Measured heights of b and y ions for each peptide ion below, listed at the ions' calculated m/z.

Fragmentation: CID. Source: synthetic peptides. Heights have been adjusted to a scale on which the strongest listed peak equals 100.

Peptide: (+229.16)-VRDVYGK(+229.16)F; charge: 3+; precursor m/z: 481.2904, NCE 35
pic 166.09 / 3 <y_1>
pic 243.17 / 16 <b_2^2>
pic 300.69 / 100 <b_3^2>
pic 329.24 / 8 <b_1>
pic 350.22 / 7 <b_4^2>
pic 372.22 / 5 <y_4^2>
pic 421.75 / 2 <y_5^2>
pic 460.26 / 18 <b_6^2>
pic 485.34 / 1 <b_2>
pic 523.34 / 16 <y_2>
pic 557.32 / 4 <y_7^2>
pic 580.37 / 77 <y_3>
pic 600.37 / 8 <b_3>
pic 638.89 / 6 <b_7^2>
pic 699.44 / 3 <b_4>
pic 743.43 / 23 <y_4>
pic 842.50 / 27 <y_5>
pic 862.50 / 2 <b_5>
pic 919.52 / 2 <b_6>
pic 957.52 / 4 <y_6>

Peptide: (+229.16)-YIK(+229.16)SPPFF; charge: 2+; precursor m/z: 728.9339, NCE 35
pic 313.15 / 4 <y_2>
pic 393.23 / 17 <b_1>
pic 410.21 / 9 <y_3>
pic 476.28 / 17 <y_6^2>
pic 506.32 / 14 <b_2>
pic 507.26 / 51 <y_4>
pic 524.33 / 7 <b_5^2>
pic 572.86 / 12 <b_6^2>
pic 594.29 / 5 <y_5>
pic 646.39 / 100 <b_7^2>
pic 863.58 / 21 <b_3>
pic 950.61 / 45 <b_4>
pic 951.55 / 24 <y_6>
pic 1047.66 / 1 <b_5>
pic 1064.63 / 16 <y_7>

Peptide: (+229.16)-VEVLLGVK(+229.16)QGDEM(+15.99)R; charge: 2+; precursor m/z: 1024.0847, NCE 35
pic 322.15 / 6 <y_2>
pic 329.24 / 7 <b_1>
pic 451.20 / 24 <y_3>
pic 458.28 / 34 <b_2>
pic 557.35 / 28 <b_3>
pic 566.22 / 2 <y_4>
pic 623.25 / 4 <y_5>
pic 632.83 / 2 <y_9^2>
pic 648.94 / 1 <b_8^2>
pic 670.43 / 58 <b_4>
pic 689.37 / 2 <y_10^2>
pic 712.97 / 3 <b_9^2>
pic 741.48 / 1 <b_10^2>
pic 745.91 / 3 <y_11^2>
pic 751.30 / 6 <y_6>
pic 783.52 / 56 <b_5>
pic 795.45 / 12 <y_12^2>
pic 798.99 / 24 <b_11^2>
pic 840.54 / 24 <b_6>
pic 859.97 / 4 <y_13^2>
pic 863.51 / 7 <b_12^2>
pic 937.03 / 12 <b_13^2>
pic 939.61 / 28 <b_7>
pic 1108.56 / 15 <y_7>
pic 1207.63 / 5 <y_8>
pic 1264.65 / 34 <y_9>
pic 1296.87 / 22 <b_8>
pic 1377.74 / 13 <y_10>
pic 1424.92 / 13 <b_9>
pic 1481.95 / 4 <b_10>
pic 1490.82 / 10 <y_11>
pic 1589.89 / 6 <y_12>
pic 1596.97 / 100 <b_11>
pic 1718.93 / 4 <y_13>
pic 1726.02 / 29 <b_12>
pic 1873.05 / 6 <b_13>

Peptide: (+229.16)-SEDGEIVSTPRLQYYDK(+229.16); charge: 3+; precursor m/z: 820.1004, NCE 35
pic 317.20 / 3 <b_1>
pic 376.28 / 38 <y_1>
pic 446.24 / 9 <b_2>
pic 473.25 / 2 <y_5^2>
pic 491.30 / 5 <y_2>
pic 561.27 / 51 <b_3>
pic 607.84 / 1 <y_7^2>
pic 618.29 / 4 <b_4>
pic 654.37 / 8 <y_3>
pic 656.37 / 10 <y_8^2>
pic 700.86 / 15 <b_11^2>
pic 706.89 / 6 <y_9^2>
pic 747.34 / 22 <b_5>
pic 750.41 / 10 <y_10^2>
pic 757.41 / 7 <b_12^2>
pic 799.94 / 18 <y_11^2>
pic 856.48 / 30 <y_12^2>
pic 860.42 / 14 <b_6>
pic 902.97 / 3 <b_14^2>
pic 921.00 / 2 <y_13^2>
pic 945.49 / 5 <y_5>
pic 949.51 / 90 <y_14^2>
pic 959.49 / 11 <b_7>
pic 984.50 / 7 <b_15^2>
pic 1007.03 / 16 <y_15^2>
pic 1042.01 / 100 <b_16^2>
pic 1046.52 / 5 <b_8>
pic 1058.57 / 8 <y_6>
pic 1071.55 / 7 <y_16^2>
pic 1147.57 / 3 <b_9>
pic 1311.73 / 4 <y_8>
pic 1499.81 / 1 <y_10>

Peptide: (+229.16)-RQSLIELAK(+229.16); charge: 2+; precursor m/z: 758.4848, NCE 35
pic 345.22 / 8 <y_4^2>
pic 376.28 / 69 <y_1>
pic 386.27 / 34 <b_1>
pic 401.77 / 1 <y_5^2>
pic 447.31 / 44 <y_2>
pic 478.79 / 11 <b_6^2>
pic 514.33 / 7 <b_2>
pic 535.33 / 8 <b_7^2>
pic 560.40 / 100 <y_3>
pic 565.85 / 1 <y_8^2>
pic 570.85 / 7 <b_8^2>
pic 601.36 / 6 <b_3>
pic 689.44 / 39 <y_4>
pic 714.45 / 20 <b_4>
pic 802.52 / 26 <y_5>
pic 827.53 / 26 <b_5>
pic 915.61 / 15 <y_6>
pic 956.57 / 87 <b_6>
pic 1002.64 / 22 <y_7>
pic 1069.66 / 25 <b_7>
pic 1130.70 / 51 <y_8>
pic 1140.69 / 44 <b_8>

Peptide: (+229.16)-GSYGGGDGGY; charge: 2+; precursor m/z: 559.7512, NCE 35
pic 182.08 / 33 <y_1>
pic 239.10 / 21 <y_2>
pic 287.19 / 2 <b_1>
pic 296.12 / 17 <y_3>
pic 374.22 / 7 <b_2>
pic 411.15 / 12 <y_4>
pic 468.17 / 19 <y_5>
pic 525.19 / 17 <y_6>
pic 537.29 / 48 <b_3>
pic 582.22 / 21 <y_7>
pic 594.31 / 14 <b_4>
pic 651.33 / 14 <b_5>
pic 708.35 / 12 <b_6>
pic 745.28 / 5 <y_8>
pic 823.38 / 38 <b_7>
pic 880.40 / 33 <b_8>
pic 937.42 / 100 <b_9>

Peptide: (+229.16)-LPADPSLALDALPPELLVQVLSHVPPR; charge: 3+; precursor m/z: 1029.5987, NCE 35
pic 343.25 / 9 <b_1>
pic 369.22 / 10 <y_3>
pic 440.31 / 3 <b_2>
pic 452.77 / 18 <y_8^2>
pic 468.29 / 5 <y_4>
pic 511.34 / 6 <b_3>
pic 566.34 / 3 <y_10^2>
pic 605.35 / 9 <y_5>
pic 622.88 / 2 <y_11^2>
pic 626.37 / 41 <b_4>
pic 679.42 / 2 <y_12^2>
pic 692.38 / 14 <y_6>
pic 723.42 / 5 <b_5>
pic 743.94 / 4 <y_13^2>
pic 792.47 / 13 <y_14^2>
pic 805.47 / 14 <y_7>
pic 810.46 / 14 <b_6>
pic 840.99 / 100 <y_15^2>
pic 897.54 / 10 <y_16^2>
pic 904.54 / 8 <y_8>
pic 923.54 / 16 <b_7>
pic 933.05 / 15 <y_17^2>
pic 990.57 / 13 <y_18^2>
pic 994.58 / 22 <b_8>
pic 1032.59 / 3 <y_9>
pic 1047.11 / 4 <y_19^2>
pic 1082.63 / 5 <y_20^2>
pic 1107.66 / 2 <b_9>
pic 1131.66 / 8 <y_10>
pic 1139.17 / 3 <y_21^2>
pic 1182.69 / 6 <y_22^2>
pic 1222.69 / 14 <b_10>
pic 1231.21 / 35 <y_23^2>
pic 1244.75 / 8 <y_11>
pic 1288.73 / 4 <y_24^2>
pic 1293.73 / 16 <b_11>
pic 1310.25 / 13 <b_23^2>
pic 1324.24 / 2 <y_25^2>
pic 1357.83 / 3 <y_12>
pic 1359.79 / 34 <b_24^2>
pic 1372.77 / 33 <y_26^2>
pic 1406.81 / 48 <b_12>
pic 1408.31 / 10 <b_25^2>
pic 1456.84 / 4 <b_26^2>
pic 1503.86 / 4 <b_13>
pic 1583.93 / 14 <y_14>
pic 1600.91 / 1 <b_14>
pic 1680.98 / 37 <y_15>
pic 1794.06 / 2 <y_16>
pic 1843.04 / 2 <b_16>

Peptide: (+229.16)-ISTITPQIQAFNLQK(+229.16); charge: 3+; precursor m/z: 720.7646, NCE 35
pic 343.25 / 11 <b_1>
pic 376.28 / 69 <y_1>
pic 430.29 / 4 <b_2>
pic 439.77 / 2 <y_5^2>
pic 475.29 / 7 <y_6^2>
pic 504.33 / 100 <y_2>
pic 531.33 / 7 <b_3>
pic 539.32 / 7 <y_7^2>
pic 595.86 / 7 <y_8^2>
pic 617.42 / 27 <y_3>
pic 644.42 / 22 <b_4>
pic 659.89 / 2 <y_9^2>
pic 708.41 / 16 <y_10^2>
pic 731.46 / 29 <y_4>
pic 745.47 / 69 <b_5>
pic 758.94 / 13 <y_11^2>
pic 878.53 / 29 <y_5>
pic 909.52 / 11 <y_14^2>
pic 949.57 / 16 <y_6>
pic 970.58 / 16 <b_7>
pic 1077.63 / 7 <y_7>
pic 1083.66 / 13 <b_8>
pic 1211.72 / 9 <b_9>
pic 1282.76 / 7 <b_10>

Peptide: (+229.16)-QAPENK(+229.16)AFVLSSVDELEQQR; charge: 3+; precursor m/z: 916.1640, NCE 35
pic 358.23 / 23 <b_1>
pic 401.71 / 5 <y_6^2>
pic 429.27 / 21 <b_2>
pic 431.24 / 12 <y_3>
pic 508.75 / 4 <y_8^2>
pic 526.32 / 2 <b_3>
pic 560.28 / 6 <y_4>
pic 563.83 / 20 <b_6^2>
pic 599.35 / 35 <b_7^2>
pic 655.36 / 11 <b_4>
pic 673.36 / 100 <y_5>
pic 722.42 / 80 <b_9^2>
pic 769.40 / 11 <b_5>
pic 778.96 / 64 <b_10^2>
pic 802.41 / 61 <y_6>
pic 822.48 / 29 <b_11^2>
pic 866.00 / 14 <b_12^2>
pic 917.43 / 1 <y_7>
pic 973.04 / 96 <b_14^2>
pic 989.54 / 8 <y_15^2>
pic 1016.50 / 13 <y_8>
pic 1037.56 / 41 <b_15^2>
pic 1046.57 / 26 <y_16^2>
pic 1094.11 / 21 <b_16^2>
pic 1103.53 / 21 <y_9>
pic 1111.09 / 4 <y_17^2>
pic 1126.66 / 2 <b_6>
pic 1158.63 / 32 <b_17^2>
pic 1159.61 / 71 <y_18^2>
pic 1190.56 / 44 <y_10>
pic 1195.13 / 43 <y_19^2>
pic 1197.70 / 3 <b_7>
pic 1222.66 / 7 <b_18^2>
pic 1286.69 / 25 <b_19^2>
pic 1303.65 / 32 <y_11>
pic 1344.77 / 2 <b_8>
pic 1402.72 / 16 <y_12>
pic 1443.84 / 3 <b_9>
pic 1549.79 / 9 <y_13>
pic 1556.92 / 2 <b_10>
pic 1620.82 / 5 <y_14>

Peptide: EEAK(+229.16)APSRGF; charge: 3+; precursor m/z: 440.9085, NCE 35
pic 166.09 / 3 <y_1>
pic 223.11 / 1 <y_2>
pic 259.09 / 2 <b_2>
pic 282.15 / 39 <y_5^2>
pic 317.67 / 6 <y_6^2>
pic 330.13 / 7 <b_3>
pic 344.20 / 3 <b_4^2>
pic 379.72 / 24 <b_5^2>
pic 428.24 / 7 <b_6^2>
pic 466.24 / 3 <y_4>
pic 496.30 / 7 <y_7^2>
pic 531.82 / 10 <y_8^2>
pic 563.29 / 100 <y_5>
pic 578.32 / 10 <b_9^2>
pic 634.33 / 12 <y_6>
pic 687.39 / 1 <b_4>